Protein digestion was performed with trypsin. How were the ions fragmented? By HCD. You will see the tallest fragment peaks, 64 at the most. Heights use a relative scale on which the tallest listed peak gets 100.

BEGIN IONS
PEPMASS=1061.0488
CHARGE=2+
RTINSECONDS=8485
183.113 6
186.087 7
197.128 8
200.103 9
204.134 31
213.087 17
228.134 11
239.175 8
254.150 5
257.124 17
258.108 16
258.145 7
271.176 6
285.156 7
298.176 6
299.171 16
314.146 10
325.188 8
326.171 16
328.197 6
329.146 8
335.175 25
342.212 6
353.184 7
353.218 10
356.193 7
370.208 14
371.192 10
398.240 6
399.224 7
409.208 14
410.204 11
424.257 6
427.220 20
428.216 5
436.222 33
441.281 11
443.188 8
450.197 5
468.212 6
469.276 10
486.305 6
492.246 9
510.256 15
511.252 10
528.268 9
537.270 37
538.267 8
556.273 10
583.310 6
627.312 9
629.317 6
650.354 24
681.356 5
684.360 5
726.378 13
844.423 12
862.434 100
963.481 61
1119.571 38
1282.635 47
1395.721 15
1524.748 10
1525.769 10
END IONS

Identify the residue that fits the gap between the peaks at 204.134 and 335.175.
The observed gap, 131.041, agrees with the residue mass of methionine (M), 131.040.

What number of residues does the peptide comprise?
21 amino acid residues.

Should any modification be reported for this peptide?
No modification to report.

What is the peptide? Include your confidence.
VALGGAQELYGVTPDLTTMGK [secure, 99%]

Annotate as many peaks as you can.
862.434 y8, 963.481 y9, 1282.635 y12, 1119.571 y11, 537.270 y5, 436.222 y4, 204.134 y2, 335.175 y3, 650.354 y6, 427.220 int TPDL, 257.124 int GAQ, 213.087 int PD, 326.171 int PDL, 258.108 int QE, 299.171 int ALGG, 1395.721 y13, 726.378 b8, 844.423 y8-H2O, 441.281 a6, 228.134 int LGG, 1524.748 y14, 371.192 int QEL, 314.146 int GGAQ, 469.276 b6, 200.103 int AQ, 528.268 int PDLTT, 329.146 int AQE, 186.087 int GGA, 258.145 int GVT, 353.184 int QEL-H2O, 398.240 b5, 298.176 int VTP

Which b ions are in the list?
b5, b6 and b8.

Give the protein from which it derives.
Glutamate-1-semialdehyde 2,1-aminomutase (hemL, Q8KAQ7), residues 249 to 269.

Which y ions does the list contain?
y2, y3, y4, y5, y6, y8, y9, y11, y12, y13 and y14.